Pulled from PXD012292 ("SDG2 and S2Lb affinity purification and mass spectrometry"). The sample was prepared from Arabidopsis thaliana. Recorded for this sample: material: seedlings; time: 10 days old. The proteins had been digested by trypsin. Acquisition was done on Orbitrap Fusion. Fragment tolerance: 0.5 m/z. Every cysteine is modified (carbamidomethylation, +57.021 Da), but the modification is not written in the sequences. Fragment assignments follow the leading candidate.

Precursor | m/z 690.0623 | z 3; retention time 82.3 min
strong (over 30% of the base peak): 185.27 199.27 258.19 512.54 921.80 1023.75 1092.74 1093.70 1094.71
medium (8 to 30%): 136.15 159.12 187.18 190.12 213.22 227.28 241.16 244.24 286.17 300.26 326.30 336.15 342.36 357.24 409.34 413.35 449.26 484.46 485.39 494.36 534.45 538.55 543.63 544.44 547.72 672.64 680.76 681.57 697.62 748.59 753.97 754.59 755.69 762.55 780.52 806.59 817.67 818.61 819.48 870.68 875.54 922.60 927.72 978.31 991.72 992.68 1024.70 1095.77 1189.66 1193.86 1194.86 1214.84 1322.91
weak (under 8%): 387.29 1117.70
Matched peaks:
* 244.24 = y2 +PK
* 357.24 = y3 +L
* 1023.75 = y9
* 512.54 = y9++
* 1193.86 = y11 +VA
* 1322.91 = y12 +E
* 697.62 = y13++ +A
* 753.97 = y14++ +L
* 921.80 = y17++ +DGY
* 978.31 = y18++ +I
* 227.28 = b2 +LI
* 342.36 = b3 +D
* 875.54 = b8
* 199.27 = a2
* 136.15 = immonium Y
* 1024.70 = y9 iso1
* 1194.86 = y11 iso1
Proposed sequence: LIDGYLAEVAPDVNLKLPK 99%
Error: +1.7 ppm
Bond coverage: 10 of 18
Stretches of unproven order: G4-Y5, V9-A10, P11-K16, P18-K19